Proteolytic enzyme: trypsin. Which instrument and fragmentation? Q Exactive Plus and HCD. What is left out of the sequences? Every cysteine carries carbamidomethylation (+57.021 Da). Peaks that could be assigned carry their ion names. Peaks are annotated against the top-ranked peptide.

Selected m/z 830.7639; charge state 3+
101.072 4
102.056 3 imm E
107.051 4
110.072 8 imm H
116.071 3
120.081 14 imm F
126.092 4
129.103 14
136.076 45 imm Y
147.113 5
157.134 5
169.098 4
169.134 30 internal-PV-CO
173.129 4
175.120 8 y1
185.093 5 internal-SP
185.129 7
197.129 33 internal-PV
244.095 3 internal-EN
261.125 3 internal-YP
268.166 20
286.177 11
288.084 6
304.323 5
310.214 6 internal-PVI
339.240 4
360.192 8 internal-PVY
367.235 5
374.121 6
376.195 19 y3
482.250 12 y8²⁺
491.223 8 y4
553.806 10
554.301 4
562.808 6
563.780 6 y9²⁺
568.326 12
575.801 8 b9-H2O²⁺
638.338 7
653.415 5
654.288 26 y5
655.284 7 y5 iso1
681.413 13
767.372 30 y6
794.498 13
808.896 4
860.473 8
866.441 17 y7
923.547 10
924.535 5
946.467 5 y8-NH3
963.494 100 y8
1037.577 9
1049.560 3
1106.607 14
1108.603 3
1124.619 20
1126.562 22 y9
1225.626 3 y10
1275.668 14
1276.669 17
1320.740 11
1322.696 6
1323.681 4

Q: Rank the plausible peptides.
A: K[+86.0004]FLHIIENSPVYPVIYDSNR
P(correct): 99%

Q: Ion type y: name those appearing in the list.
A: y1, y3, y4, y5, y6, y7, y8, y9 and y10.

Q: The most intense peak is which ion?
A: Peak m/z 963.494 -> y8: the last 8 residues (PVIYDSNR), charge 1+.

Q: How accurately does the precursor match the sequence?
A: theoretical_mz=830.7603; error=+4.3 ppm.

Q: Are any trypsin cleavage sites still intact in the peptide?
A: Zero.